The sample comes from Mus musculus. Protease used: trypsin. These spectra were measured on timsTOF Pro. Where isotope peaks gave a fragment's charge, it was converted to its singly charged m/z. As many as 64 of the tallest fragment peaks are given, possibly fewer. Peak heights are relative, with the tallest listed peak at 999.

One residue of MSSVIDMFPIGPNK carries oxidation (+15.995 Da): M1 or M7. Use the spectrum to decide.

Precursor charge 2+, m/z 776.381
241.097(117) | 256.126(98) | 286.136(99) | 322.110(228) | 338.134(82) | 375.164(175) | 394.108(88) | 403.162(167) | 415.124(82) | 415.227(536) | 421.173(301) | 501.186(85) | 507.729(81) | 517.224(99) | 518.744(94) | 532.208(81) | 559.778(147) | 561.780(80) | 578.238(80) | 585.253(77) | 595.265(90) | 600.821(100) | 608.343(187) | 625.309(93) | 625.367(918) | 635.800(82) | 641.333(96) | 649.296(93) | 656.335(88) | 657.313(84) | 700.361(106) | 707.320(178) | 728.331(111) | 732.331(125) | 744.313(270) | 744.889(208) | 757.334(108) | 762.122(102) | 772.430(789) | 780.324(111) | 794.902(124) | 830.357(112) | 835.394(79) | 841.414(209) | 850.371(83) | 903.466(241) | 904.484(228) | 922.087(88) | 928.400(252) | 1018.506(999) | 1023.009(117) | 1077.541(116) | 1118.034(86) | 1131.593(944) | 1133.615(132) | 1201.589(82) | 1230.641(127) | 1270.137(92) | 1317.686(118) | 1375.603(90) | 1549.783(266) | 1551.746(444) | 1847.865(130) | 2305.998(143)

Ion(s) b4 at 421.173, y9 at 1018.506 and y10 at 1131.593: match for M1, no match for M7. The peptide is M(ox)SSVIDMFPIGPNK, with the modification on M1.

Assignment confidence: 99%
Fragment ions:
1018.51 → y9
1131.59 → y10
625.37 → y6
772.43 → y7
415.23 → y4
1551.75 → prec
421.17 → b4
903.47 → y8
322.11 → b3
608.34 → y6-17
403.16 → b4-18
1230.64 → y11
1317.69 → y12
780.32 → b7
649.30 → b6